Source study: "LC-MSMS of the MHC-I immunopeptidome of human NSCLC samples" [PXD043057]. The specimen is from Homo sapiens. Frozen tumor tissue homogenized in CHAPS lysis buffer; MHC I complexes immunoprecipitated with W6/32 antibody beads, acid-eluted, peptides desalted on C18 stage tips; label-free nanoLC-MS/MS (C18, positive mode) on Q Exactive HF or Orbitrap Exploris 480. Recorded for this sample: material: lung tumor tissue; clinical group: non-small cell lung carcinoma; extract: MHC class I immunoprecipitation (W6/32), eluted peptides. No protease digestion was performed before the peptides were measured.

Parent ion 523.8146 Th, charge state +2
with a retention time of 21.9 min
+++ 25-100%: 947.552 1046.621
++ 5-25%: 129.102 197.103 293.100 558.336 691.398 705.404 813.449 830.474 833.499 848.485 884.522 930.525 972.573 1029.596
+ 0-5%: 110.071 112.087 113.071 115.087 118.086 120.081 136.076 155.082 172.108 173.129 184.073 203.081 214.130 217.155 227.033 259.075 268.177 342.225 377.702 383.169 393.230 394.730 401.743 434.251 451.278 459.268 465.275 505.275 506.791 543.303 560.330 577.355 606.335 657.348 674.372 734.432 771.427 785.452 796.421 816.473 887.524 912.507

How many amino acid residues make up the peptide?
A total of 9 residues.

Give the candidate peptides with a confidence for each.
GRKFANRVV - confident

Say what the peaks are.
R-NH3 immonium at 112.087, y1+ at 118.086, F immonium at 120.081, b2-NH3+ at 197.103, b2+ at 214.130, y2+ at 217.155, b3+ at 342.225, b8++ at 465.275, b5-NH3+ at 543.303, y5+ at 558.336, b5+ at 560.330, b6-NH3+ at 657.348, b6+ at 674.372, y6+ at 705.404, b7-NH3+ at 813.449, y7-NH3+ at 816.473, b7+ at 830.474, y7+ at 833.499, y8-NH3+ at 972.573, precursor+ at 1046.621

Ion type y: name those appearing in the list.
y1, y2, y5, y6 and y7.

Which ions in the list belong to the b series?
b2, b3, b5, b6, b7 and b8.